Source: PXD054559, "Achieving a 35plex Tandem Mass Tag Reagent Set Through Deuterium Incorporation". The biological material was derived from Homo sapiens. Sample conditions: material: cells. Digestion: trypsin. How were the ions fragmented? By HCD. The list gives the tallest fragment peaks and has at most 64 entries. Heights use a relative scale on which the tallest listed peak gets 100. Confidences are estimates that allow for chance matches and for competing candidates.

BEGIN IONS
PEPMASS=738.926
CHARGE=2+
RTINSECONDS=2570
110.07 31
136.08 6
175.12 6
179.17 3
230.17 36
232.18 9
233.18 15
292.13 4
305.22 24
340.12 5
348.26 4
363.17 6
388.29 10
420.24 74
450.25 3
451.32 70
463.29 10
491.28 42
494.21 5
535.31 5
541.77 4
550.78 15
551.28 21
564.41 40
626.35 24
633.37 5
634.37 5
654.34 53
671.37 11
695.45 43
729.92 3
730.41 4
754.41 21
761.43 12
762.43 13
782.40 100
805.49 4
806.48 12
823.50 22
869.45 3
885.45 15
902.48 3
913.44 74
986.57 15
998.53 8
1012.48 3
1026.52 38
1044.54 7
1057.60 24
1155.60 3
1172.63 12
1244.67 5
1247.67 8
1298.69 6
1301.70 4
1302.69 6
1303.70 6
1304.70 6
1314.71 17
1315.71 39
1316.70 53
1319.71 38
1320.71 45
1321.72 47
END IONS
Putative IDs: {"[+304.2071]-DAYQMLK[+304.2071]": 0.99}
Share of listed intensity explained: 59%
Bond coverage: 6 of 6
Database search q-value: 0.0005
From protein: ADP-ribosylation factor-binding protein GGA2 (GGA2, Q9UJY4)
Explained peaks: 136.08 Y immonium; 292.13 internal-YQ; 305.22 intact tag; 363.17 internal-AYQ; 420.24 b1; 451.32 y1; 463.29 a2; 491.28 b2; 494.21 internal-AYQM; 564.41 y2; 626.35 a3; 654.34 b3; 695.45 y3; 729.92 p-H2O++; 730.41 p-NH3++; 754.41 a4; 782.40 b4; 805.49 y4-H2O; 806.48 y4-NH3; 823.50 y4; 885.45 a5; 913.44 b5; 986.57 y5; 998.53 a6; 1026.52 b6; 1057.60 y6